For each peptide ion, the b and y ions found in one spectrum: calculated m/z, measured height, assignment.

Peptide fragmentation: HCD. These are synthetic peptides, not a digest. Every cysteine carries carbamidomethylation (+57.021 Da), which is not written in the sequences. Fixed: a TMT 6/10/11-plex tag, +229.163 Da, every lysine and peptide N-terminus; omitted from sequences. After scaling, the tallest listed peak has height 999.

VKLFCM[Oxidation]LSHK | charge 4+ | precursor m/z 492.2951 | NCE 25
257.1710 659 y(2)++
300.6870 330 y(3)++
343.7519 70 b(2)++
357.2290 60 y(4)++
376.2757 539 y(1)
400.2939 170 b(3)++
430.7467 20 y(5)++
473.8281 370 b(4)++
513.3347 999 y(2)
530.9682 150 b(9)+++
546.6472 50 y(9)+++
553.8434 400 b(5)++
600.3667 549 y(3)
627.3611 809 b(6)++
640.8383 20 y(8)++
683.9032 370 b(7)++
713.4507 80 y(4)
727.4192 350 b(8)++

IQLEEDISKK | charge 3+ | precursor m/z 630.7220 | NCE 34
343.2543 230 b(1)
367.2704 30 y(2)++
376.2757 110 y(1)
410.7865 90 y(3)++
467.3285 999 y(4)++
471.3128 130 b(2)
524.8420 110 y(5)++
584.3969 60 b(3)
589.3633 130 y(6)++
653.8846 90 y(7)++
710.4266 110 y(8)++
713.4395 80 b(4)
733.5336 20 y(2)
757.9451 50 b(9)++
774.4559 210 y(9)++
820.5657 40 y(3)
842.4821 30 b(5)
957.5090 190 b(6)
1070.5931 10 b(7)
1177.7192 10 y(6)

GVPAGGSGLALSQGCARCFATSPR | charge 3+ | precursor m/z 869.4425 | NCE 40
175.1190 250 y(1)
272.1717 200 y(2)
287.1917 999 b(1)
359.2037 90 y(3)
386.2601 699 b(2)
460.2514 100 y(4)
483.3128 30 b(3)
531.2885 70 y(5)
533.2665 40 y(9)++
554.3500 120 b(4)
641.7926 40 y(11)++
668.3929 80 b(6)
678.3569 90 y(6)
705.8219 20 y(12)++
749.3379 40 y(13)++
755.4249 70 b(7)
805.8799 30 y(14)++
812.4464 519 b(8)
838.3876 130 y(7)
841.3985 60 y(15)++
884.9699 30 b(17)++
925.5305 140 b(9)
969.9673 40 y(18)++
996.5676 170 b(10)
1026.9888 130 y(20)++
1062.5073 120 y(21)++
1065.5259 70 y(9)
1109.6516 40 b(11)
1111.0337 679 y(22)++
1160.5679 40 y(23)++
1216.6042 50 b(23)++

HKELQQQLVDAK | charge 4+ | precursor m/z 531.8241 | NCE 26
281.6735 20 y(3)++
331.2077 50 y(4)++
365.5623 70 b(5)+++
376.2757 180 y(1)
387.7498 10 y(5)++
408.2485 260 b(6)+++
427.2684 30 b(3)++
447.3128 310 y(2)
450.9347 899 b(7)+++
483.8105 100 b(4)++
488.6293 320 b(8)+++
521.6522 10 b(9)+++
547.8398 350 b(5)++
559.9944 50 b(10)+++
562.3398 999 y(3)
611.8691 370 b(6)++
661.4082 519 y(4)
675.8983 929 b(7)++
732.4404 589 b(8)++
774.4922 130 y(5)
781.9746 60 b(9)++
839.4880 30 b(10)++
902.5508 20 y(6)

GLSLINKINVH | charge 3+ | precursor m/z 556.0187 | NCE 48
156.0768 999 y(1)
255.1452 80 y(2)
287.1917 180 b(1)
369.1881 20 y(3)
400.2757 260 b(2)
487.3078 849 b(3)
592.8920 270 b(7)++
600.3918 719 b(4)
649.4340 30 b(8)++
706.4555 70 b(9)++
713.4759 230 b(5)
827.5188 190 b(6)

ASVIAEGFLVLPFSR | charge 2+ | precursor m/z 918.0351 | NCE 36
175.1190 628 y(1)
262.1510 86 y(2)
301.2073 257 b(1)
388.2393 771 b(2)
487.3078 999 b(3)
506.2722 457 y(4)
600.3918 485 b(4)
619.3562 200 y(5)
671.4290 285 b(5)
718.4246 86 y(6)
800.4716 257 b(6)
857.4930 314 b(7)
1004.5614 342 b(8)
1035.5986 342 y(9)
1117.6455 228 b(9)
1164.6411 200 y(10)
1216.7139 200 b(10)
1235.6783 314 y(11)
1348.7623 257 y(12)
1447.8308 86 y(13)

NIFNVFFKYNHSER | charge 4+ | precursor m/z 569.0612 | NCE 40
175.1190 210 y(1)
264.6299 40 y(4)++
304.1616 30 y(2)
344.2131 619 b(1)
391.1936 130 y(3)
457.2972 999 b(2)
486.2560 10 y(9)+++
528.2525 130 y(4)
581.8120 140 y(7)++
604.3656 430 b(3)
642.2954 90 y(5)
655.3462 310 y(8)++
718.4086 659 b(4)
728.8804 310 y(9)++
734.9395 20 b(8)++
778.4146 60 y(10)++
805.3588 100 y(6)
816.4711 20 b(9)++
817.4769 130 b(5)
835.4360 50 y(11)++
964.5453 20 b(6)
1111.6138 10 b(7)
1162.6166 10 y(7)
1309.6851 10 y(8)

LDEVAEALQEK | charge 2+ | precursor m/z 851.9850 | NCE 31
343.2543 446 b(1)
376.2757 999 y(1)
458.2812 845 b(2)
505.3183 292 y(2)
587.3238 522 b(3)
633.3769 369 y(3)
686.3922 538 b(4)
746.4610 261 y(4)
757.4293 307 b(5)
817.4981 446 y(5)
886.4719 430 b(6)
946.5406 200 y(6)
957.5090 307 b(7)
1017.5778 430 y(7)
1070.5931 292 b(8)
1116.6462 184 y(8)
1198.6517 154 b(9)
1245.6888 154 y(9)
1360.7157 123 y(10)